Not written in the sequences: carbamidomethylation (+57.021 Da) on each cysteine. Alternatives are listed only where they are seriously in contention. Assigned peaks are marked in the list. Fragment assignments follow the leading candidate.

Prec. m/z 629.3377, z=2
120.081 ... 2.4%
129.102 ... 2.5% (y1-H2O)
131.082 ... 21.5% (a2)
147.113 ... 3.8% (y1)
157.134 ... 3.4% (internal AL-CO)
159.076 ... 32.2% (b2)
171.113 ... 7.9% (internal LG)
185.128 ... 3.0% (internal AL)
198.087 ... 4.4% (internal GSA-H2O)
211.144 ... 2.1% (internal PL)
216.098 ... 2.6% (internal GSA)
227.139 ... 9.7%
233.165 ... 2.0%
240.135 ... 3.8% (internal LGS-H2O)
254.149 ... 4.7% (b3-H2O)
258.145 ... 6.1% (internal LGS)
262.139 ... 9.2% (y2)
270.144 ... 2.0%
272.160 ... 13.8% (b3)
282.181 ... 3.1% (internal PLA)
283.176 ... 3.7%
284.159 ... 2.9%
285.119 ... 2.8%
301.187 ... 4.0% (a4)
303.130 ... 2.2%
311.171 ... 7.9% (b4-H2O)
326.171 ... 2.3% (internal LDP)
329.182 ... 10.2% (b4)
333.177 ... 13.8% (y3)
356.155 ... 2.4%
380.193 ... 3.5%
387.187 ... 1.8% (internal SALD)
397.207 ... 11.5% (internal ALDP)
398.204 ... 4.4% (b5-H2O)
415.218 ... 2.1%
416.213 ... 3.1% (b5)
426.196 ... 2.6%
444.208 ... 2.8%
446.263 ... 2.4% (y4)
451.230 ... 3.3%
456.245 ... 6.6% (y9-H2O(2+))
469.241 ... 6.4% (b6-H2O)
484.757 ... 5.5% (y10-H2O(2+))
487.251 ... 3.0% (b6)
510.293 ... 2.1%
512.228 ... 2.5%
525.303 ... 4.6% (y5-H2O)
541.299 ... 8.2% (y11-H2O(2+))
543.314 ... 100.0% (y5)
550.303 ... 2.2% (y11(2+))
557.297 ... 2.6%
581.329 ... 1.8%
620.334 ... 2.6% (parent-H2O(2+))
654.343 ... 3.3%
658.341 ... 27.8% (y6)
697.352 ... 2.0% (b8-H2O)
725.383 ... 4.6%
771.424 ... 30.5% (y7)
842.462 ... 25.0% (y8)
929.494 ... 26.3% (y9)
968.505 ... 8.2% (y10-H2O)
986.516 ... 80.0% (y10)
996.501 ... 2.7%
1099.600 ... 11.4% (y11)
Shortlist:
#1 SALGSALDPLADK [near certain]
Modifications: none
Mass error: -0.3 ppm
Bonds covered: 11 of 12
Stretches of unproven order: S1-A2

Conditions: Sample details: run type: standard. Fragmentation was carried out by HCD. These are synthetic peptides, not a digest.